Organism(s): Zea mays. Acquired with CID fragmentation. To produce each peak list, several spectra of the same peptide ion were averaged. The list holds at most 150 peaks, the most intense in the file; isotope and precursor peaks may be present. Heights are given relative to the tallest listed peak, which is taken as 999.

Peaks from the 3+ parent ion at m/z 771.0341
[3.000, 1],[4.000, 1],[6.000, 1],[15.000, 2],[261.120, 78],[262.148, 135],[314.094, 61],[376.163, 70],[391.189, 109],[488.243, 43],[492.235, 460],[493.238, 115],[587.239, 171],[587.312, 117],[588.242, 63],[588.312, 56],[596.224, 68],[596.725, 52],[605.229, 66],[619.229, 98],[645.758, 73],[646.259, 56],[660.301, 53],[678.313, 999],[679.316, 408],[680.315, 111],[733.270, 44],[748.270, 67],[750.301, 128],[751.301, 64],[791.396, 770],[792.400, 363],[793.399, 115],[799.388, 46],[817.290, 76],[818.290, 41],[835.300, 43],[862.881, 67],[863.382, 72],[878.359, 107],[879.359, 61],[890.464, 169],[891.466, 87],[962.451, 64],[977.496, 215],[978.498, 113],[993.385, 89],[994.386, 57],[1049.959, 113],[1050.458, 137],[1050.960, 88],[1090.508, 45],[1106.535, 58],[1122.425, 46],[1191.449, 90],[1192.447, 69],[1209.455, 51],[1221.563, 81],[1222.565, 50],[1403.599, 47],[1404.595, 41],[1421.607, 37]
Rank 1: LVPYNPDYQDESVLWTESR (prob. 0.99)
Calculated mass: 2310.0804 Da
Bond coverage: 13 of 18
Fragment assignments: y5+ = 678.313; y6+ = 791.396; y4+ = 492.235; y5+ iso1 = 679.316; y6+ iso1 = 792.400; y8+ = 977.496; internal PYNPD = 587.239; y7+ = 890.464; y17++ iso1 = 1050.458; y2+ = 262.148; internal PYNPDY = 750.301; b5+ = 587.312; y6+ iso2 = 793.399; y4+ iso1 = 493.238; y17++ = 1049.959; y8+ iso1 = 978.498; y5+ iso2 = 680.315; y3+ = 391.189; internal PDYQD = 619.229; y17++ iso2 = 1050.960; y7+ iso1 = 891.466; y10+ = 1221.563; internal PY = 261.120; y14++ iso1 = 863.382; internal PDYQDE = 748.270; y14++ = 862.881; internal PYNPDY iso1 = 751.301; b8+ = 962.451; internal PYNPD iso1 = 588.242; y9+ = 1106.535; b5+ iso1 = 588.312; y5-H2O+ = 660.301; y10+ iso1 = 1222.565; b12-H2O+ = 1403.599; b7+ = 799.388; b9+ = 1090.508; b12-H2O+ iso1 = 1404.595; b12+ = 1421.607